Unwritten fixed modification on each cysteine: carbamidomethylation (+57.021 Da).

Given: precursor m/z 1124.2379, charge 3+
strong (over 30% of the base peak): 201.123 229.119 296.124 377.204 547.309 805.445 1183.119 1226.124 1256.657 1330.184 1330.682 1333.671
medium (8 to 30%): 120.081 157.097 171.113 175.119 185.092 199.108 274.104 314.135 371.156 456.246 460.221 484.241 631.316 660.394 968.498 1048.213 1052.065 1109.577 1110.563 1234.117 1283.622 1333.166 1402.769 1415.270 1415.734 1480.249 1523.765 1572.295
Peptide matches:
- VEPSEGLFFFDNSFRPVPLEQQFIGITEK	90%
Modified residues: none; Elemental formula: C158H232N36O46; Mass error: -0.1 ppm; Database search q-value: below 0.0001; Protein: U5 small nuclear ribonucleoprotein 200 kDa helicase (DPMN_166285, A0A9D4EYC9); Measured neutral mass: 3369.692 Da
Interpreted peaks:
377.204	y3
547.309	y5
660.394	y6
1402.769	y12
1052.065	y18^2
1109.577	y19^2
1183.119	y20^2
1256.657	y21^2
1330.184	y22^2
229.119	b2
201.123	a2
274.104	int(SEG)
296.124	int(EPS-H2O)
314.135	int(EPS)
371.156	int(PSEG)
484.241	int(PSEGL)
120.081	imm. F
1330.682	y22^2 isotope

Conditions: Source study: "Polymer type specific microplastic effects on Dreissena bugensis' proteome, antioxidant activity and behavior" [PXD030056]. Species of origin: Dreissena rostriformis bugensis. Proteins were proteolysed with trypsin. The peptides were measured on Q Exactive HF-X.